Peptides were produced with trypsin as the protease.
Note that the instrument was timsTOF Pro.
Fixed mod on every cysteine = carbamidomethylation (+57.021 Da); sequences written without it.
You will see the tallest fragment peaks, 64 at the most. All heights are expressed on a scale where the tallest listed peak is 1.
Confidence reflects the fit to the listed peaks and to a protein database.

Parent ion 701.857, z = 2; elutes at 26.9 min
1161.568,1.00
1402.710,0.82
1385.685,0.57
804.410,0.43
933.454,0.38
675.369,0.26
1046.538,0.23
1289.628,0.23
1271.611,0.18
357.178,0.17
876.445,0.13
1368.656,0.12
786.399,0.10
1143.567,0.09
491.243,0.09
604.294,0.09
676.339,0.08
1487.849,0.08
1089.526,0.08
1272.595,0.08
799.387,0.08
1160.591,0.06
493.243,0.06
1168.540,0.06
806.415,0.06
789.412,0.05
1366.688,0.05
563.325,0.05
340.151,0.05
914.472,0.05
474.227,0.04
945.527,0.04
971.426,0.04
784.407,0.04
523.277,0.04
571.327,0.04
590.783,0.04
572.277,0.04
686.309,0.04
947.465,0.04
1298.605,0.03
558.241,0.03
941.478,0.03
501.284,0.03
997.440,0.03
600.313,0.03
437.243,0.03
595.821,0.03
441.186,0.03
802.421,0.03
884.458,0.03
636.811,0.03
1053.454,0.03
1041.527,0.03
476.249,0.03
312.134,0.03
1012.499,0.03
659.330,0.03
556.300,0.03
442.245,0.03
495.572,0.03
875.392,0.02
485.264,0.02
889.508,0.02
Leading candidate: LQDLEEALQQ[Deamidated]SK (confidence 60%) or LQDLEEALQ[Deamidated]QSK (confidence 35%)
Positional isomers that this scan does not fully resolve.
Peak labels (best match):
491.243 → y(4)
675.369 → y(6)
804.410 → y(7)
933.454 → y(8)
1046.538 → y(9)
1161.568 → y(10)
1289.628 → y(11)
357.178 → b(3)
799.387 → b(7)
786.399 → y(7)-H2O
572.277 → y(10)-H2O++
1271.611 → y(11)-H2O
1272.595 → y(11)-NH3
340.151 → b(3)-NH3
1402.710 → precursor